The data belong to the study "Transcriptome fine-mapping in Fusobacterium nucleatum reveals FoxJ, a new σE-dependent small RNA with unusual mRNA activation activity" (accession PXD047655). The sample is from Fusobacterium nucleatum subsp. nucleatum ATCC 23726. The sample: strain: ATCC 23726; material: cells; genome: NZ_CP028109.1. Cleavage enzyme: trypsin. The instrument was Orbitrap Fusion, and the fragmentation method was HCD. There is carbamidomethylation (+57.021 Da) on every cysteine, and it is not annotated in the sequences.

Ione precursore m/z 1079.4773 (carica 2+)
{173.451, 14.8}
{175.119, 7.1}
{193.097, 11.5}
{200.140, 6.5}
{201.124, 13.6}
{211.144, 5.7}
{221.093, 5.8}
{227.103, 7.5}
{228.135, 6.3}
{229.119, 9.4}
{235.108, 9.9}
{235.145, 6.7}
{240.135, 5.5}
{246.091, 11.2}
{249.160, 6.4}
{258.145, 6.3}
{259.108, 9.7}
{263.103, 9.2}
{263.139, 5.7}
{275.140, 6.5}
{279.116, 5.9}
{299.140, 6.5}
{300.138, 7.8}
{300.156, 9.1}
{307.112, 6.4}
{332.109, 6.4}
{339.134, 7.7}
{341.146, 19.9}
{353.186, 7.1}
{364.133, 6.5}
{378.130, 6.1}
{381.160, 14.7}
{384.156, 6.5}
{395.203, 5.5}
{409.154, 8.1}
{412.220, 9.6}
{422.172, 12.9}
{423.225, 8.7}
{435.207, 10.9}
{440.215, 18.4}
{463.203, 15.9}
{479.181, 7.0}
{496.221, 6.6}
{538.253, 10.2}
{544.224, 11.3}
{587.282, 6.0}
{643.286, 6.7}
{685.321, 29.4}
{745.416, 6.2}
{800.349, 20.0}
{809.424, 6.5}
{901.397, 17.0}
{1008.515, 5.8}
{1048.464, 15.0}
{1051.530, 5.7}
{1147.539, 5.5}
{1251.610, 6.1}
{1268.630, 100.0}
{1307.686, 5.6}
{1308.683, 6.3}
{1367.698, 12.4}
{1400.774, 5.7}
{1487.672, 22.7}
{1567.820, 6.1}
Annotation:
* 246.091 = b3+
* 258.145 = y2-H2O+
* 341.146 = internal PEN
* 378.130 = internal N(+0.98)FD
* 381.160 = a4+
* 384.156 = internal GYY
* 409.154 = b4+
* 423.225 = y3+
* 440.215 = internal VPEN
* 479.181 = internal TN(+0.98)FD
* 538.253 = y4+
* 587.282 = internal PENVF
* 685.321 = y5+
* 800.349 = y6+
* 901.397 = y7+
* 1048.464 = y8+
* 1147.539 = y9+
* 1487.672 = y12+
Match: GMGYYVPENVFTN(+0.98)FDFEK
Reliability: high
PTMs: deamidation on N13 | Formula: C101H136N20O31S | Matched intensity: 34% | Backbone bonds with an ion: 10 of 17 | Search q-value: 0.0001 | From protein: Beta-ketoacyl-[acyl-carrier-protein] synthase III (fabH, Q8RGX7) | Location: 8-25 | Measured neutral mass: 2156.940 Da | Order not fixed by the main ion series: G1-G3, Y5-V6, P7-N9, F16-K18